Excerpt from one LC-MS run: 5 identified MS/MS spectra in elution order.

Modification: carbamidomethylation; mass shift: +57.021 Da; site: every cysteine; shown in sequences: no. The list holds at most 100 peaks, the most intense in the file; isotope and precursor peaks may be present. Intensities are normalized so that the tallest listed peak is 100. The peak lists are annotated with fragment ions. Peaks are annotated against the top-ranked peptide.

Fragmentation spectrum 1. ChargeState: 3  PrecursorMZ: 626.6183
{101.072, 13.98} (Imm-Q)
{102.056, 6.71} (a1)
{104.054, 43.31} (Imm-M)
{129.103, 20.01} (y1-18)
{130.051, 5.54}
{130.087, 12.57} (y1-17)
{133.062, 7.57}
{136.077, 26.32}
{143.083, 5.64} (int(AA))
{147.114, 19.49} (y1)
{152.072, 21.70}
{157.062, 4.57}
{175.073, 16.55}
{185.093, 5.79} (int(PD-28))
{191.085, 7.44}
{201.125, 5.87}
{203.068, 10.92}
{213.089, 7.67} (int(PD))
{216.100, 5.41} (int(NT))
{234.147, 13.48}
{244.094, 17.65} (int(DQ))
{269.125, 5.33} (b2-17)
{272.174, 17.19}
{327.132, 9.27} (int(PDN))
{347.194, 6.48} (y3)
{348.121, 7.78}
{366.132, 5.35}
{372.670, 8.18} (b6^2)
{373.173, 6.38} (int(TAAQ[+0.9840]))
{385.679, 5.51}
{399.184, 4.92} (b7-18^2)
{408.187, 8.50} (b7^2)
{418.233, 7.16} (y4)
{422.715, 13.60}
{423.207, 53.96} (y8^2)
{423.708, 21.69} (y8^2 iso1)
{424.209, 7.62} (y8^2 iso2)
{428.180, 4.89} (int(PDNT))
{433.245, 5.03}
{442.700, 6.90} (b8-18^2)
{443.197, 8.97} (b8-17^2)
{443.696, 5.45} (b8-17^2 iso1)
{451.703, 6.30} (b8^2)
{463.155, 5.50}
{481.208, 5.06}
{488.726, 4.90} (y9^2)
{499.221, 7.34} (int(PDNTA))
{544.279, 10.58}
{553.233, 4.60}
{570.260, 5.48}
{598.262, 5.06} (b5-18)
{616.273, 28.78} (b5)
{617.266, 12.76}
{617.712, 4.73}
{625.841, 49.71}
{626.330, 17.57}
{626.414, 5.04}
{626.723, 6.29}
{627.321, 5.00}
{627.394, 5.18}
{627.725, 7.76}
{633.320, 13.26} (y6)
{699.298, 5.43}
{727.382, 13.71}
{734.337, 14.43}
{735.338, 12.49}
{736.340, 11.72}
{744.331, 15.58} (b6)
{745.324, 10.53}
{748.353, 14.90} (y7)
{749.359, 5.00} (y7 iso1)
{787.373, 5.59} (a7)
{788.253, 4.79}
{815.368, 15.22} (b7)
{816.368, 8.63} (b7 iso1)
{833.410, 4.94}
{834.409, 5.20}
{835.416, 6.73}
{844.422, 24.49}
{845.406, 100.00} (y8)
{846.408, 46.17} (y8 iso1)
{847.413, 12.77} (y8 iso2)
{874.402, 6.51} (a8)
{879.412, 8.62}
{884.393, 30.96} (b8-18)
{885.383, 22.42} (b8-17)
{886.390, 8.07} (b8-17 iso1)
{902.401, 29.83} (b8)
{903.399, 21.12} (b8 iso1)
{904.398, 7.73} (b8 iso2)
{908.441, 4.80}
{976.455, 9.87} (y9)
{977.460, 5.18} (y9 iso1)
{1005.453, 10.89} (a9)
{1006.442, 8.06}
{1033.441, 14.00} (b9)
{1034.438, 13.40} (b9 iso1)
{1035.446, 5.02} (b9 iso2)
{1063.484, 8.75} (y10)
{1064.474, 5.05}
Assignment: ERNTDQASMPDNTAAQ[+0.9840]K
Confidence: firm, 99%
Chemical formula: C73H120N24O32S | Matched intensity: 64%

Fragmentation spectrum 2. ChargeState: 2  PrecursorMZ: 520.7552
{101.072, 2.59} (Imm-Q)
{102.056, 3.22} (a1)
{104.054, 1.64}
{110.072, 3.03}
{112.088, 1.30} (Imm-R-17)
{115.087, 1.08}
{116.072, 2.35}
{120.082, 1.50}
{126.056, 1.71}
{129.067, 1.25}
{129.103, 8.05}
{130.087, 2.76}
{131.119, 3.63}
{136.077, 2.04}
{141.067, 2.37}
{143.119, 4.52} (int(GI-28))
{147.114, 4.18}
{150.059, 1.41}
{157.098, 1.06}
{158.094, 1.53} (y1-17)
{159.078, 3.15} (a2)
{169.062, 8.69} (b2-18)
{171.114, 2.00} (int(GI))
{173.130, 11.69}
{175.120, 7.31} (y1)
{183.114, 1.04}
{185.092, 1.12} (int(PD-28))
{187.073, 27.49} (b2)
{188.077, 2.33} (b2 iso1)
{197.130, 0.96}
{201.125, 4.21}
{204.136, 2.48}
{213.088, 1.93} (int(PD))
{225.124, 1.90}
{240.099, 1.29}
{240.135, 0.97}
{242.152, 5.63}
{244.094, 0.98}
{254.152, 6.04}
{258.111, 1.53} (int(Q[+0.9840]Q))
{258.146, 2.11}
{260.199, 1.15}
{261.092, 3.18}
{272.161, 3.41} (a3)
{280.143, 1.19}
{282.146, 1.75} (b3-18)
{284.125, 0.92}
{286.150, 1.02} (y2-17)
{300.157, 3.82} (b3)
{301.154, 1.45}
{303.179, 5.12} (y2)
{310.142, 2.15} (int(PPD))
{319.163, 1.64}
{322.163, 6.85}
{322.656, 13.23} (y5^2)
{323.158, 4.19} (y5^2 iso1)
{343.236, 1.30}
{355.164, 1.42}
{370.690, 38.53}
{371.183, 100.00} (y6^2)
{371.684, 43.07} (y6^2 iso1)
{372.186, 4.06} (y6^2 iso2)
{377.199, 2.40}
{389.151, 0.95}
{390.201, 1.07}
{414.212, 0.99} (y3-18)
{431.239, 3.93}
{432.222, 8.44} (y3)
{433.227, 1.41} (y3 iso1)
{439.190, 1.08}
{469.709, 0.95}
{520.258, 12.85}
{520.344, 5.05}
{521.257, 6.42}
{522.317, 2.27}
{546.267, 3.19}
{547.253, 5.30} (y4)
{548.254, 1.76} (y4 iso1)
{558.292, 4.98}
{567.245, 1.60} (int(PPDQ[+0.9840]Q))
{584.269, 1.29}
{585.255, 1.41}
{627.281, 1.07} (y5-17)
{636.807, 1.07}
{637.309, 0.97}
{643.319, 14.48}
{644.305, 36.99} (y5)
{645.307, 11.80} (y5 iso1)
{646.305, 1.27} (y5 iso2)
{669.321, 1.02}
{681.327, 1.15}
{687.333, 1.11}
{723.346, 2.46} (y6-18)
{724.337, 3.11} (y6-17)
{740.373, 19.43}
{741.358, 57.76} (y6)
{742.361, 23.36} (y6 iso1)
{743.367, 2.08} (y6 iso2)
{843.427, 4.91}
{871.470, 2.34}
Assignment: EGIPPDQ[+0.9840]QR
Confidence: firm, 98%
Chemical formula: C43H69N13O17 | Matched intensity: 64%

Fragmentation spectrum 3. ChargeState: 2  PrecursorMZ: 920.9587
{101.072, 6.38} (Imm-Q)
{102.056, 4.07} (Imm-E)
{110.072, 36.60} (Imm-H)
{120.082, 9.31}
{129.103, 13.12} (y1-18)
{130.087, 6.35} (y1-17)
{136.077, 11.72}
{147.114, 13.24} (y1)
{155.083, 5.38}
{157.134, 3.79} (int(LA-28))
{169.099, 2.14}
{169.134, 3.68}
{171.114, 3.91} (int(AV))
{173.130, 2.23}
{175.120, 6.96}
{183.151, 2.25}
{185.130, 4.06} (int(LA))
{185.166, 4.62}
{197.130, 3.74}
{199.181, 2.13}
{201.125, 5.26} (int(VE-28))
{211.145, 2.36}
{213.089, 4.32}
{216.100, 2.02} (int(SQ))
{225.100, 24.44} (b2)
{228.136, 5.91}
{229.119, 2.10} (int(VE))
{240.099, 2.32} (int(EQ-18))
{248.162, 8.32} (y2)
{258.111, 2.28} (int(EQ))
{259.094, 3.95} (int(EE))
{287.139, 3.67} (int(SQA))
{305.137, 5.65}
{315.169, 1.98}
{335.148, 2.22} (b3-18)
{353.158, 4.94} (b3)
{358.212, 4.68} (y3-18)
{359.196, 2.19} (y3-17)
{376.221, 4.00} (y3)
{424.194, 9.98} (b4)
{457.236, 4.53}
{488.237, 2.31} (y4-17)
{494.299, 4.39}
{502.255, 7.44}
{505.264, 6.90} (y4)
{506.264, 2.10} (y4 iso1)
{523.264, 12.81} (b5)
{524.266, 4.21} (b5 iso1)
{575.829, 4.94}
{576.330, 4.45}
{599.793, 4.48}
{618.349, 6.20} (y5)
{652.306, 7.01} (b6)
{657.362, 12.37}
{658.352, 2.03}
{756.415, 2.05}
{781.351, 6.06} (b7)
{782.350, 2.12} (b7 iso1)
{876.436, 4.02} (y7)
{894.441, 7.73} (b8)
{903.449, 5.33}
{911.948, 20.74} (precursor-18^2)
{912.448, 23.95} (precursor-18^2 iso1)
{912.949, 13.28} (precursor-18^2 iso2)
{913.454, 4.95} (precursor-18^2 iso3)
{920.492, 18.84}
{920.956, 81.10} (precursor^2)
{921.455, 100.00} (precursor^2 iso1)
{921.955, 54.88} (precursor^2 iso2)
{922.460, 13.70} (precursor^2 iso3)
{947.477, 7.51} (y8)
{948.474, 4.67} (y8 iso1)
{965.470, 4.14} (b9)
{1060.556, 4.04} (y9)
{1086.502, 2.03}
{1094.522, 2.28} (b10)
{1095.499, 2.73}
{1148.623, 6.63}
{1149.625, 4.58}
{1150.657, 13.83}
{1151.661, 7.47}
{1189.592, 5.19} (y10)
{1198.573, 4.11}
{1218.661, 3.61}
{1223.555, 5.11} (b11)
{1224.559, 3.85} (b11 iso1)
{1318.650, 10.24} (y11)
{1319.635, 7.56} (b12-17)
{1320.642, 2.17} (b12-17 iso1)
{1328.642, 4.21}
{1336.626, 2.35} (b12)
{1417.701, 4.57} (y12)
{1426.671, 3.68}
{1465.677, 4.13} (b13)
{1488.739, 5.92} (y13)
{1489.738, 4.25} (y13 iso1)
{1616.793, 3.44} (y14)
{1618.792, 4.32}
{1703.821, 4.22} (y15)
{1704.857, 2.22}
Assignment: HSQAVEELAEQ[+0.9840]LEQTK
Confidence: firm, 99%
Chemical formula: C77H125N21O31 | Matched intensity: 76% | From protein: Myosin-9 (MYH9, P35579) | Protein's organism: Homo sapiens

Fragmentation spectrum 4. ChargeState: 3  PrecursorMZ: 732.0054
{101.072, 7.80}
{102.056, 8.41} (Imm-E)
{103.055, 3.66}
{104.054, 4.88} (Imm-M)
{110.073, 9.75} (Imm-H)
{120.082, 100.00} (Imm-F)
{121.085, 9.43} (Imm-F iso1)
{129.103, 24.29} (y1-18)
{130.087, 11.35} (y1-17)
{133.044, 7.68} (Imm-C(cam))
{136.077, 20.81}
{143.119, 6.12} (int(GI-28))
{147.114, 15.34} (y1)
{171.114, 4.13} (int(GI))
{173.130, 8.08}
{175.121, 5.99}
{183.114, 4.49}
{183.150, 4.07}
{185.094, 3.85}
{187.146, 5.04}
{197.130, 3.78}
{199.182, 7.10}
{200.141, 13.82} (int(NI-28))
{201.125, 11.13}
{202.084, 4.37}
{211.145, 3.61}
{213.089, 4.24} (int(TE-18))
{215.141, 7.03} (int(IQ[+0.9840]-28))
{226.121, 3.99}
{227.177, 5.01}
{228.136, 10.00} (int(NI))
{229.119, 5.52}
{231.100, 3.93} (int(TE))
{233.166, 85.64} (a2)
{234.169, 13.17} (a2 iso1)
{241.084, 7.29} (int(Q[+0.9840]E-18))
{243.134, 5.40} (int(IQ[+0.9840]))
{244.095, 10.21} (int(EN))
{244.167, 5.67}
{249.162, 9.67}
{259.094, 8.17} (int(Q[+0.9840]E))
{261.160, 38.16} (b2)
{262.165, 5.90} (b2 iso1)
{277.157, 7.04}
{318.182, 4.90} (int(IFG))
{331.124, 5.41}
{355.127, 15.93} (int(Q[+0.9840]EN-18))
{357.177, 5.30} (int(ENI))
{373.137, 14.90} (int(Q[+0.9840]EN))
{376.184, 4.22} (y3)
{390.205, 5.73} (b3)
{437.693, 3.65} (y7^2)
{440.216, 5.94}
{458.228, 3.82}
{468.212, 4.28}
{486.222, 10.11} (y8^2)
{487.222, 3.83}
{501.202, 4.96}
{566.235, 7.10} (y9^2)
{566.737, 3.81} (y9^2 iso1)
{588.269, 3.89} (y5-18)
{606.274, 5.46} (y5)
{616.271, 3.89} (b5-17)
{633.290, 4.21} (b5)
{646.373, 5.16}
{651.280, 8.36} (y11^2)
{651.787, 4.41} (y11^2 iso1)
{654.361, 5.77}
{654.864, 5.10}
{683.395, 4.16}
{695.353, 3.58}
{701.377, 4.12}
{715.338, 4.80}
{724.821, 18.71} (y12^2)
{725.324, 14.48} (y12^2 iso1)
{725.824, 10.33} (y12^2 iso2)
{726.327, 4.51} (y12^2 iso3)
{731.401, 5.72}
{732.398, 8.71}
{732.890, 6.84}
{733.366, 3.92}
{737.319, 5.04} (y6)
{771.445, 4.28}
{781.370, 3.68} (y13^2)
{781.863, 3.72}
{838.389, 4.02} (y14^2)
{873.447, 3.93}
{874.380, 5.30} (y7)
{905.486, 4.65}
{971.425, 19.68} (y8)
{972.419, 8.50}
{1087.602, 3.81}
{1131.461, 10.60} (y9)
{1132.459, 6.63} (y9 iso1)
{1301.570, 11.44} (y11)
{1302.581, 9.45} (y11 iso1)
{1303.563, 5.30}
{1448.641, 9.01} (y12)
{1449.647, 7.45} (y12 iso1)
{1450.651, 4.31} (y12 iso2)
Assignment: FIQ[+0.9840]ENIFGICPHMTEDNK
Confidence: firm, 98%
Chemical formula: C96H144N24O31S2 | Matched intensity: 73% | From protein: Protein disulfide-isomerase A3 (PDIA3, P30101) | Protein's organism: Homo sapiens

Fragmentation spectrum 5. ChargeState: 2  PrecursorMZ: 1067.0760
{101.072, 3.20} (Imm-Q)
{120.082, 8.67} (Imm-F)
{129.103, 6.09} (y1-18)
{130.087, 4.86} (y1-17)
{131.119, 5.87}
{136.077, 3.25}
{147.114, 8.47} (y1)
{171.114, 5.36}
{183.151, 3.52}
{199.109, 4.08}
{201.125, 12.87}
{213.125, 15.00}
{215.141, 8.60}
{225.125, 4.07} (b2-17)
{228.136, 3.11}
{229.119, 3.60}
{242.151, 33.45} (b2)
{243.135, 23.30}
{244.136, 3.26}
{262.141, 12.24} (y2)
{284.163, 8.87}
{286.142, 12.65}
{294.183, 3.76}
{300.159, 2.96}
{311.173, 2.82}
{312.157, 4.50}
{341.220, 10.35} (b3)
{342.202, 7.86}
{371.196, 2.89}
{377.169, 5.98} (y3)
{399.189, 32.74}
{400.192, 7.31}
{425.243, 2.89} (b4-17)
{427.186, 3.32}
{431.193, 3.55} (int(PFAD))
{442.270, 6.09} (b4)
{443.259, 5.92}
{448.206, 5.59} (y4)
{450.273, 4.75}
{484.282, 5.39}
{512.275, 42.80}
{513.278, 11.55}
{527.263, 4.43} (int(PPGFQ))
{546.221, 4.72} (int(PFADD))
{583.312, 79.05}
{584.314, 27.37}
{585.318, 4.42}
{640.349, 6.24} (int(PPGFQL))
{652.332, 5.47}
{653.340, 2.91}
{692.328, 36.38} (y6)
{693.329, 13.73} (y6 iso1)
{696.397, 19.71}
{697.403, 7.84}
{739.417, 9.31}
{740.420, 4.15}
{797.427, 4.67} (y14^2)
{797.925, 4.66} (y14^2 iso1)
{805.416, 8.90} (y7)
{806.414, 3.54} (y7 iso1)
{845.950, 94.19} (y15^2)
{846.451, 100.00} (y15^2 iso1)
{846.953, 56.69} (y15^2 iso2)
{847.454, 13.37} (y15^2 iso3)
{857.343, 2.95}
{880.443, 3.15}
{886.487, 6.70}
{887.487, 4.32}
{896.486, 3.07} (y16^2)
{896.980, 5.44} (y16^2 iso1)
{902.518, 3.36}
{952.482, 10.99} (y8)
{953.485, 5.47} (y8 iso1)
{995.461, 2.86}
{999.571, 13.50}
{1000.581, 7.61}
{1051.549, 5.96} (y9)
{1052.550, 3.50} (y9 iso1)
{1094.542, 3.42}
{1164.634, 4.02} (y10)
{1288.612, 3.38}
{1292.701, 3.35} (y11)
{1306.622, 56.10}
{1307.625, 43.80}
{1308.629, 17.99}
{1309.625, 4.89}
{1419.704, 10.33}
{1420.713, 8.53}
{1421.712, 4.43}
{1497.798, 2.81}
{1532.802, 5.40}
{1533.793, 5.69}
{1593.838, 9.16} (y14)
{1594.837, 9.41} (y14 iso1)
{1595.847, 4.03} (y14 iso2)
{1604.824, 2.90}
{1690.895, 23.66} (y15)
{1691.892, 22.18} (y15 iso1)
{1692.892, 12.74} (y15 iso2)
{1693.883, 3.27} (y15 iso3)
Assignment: IQVTPPGFQLVFLPFADDK with an M+1 precursor
Confidence: good, 90%
Chemical formula: C103H154N22O27 | Matched intensity: 49% | From protein: X-ray repair cross-complementing protein 6 (XRCC6, P12956) | Protein's organism: Homo sapiens

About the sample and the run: The sample comes from Homo sapiens. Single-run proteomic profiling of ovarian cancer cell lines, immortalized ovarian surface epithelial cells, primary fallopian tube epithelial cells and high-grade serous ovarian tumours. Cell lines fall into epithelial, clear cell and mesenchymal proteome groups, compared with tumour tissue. Experimental condition: material: cell line; strain: IOSE397. Digestion was done with trypsin. The experiment used HCD for fragmentation.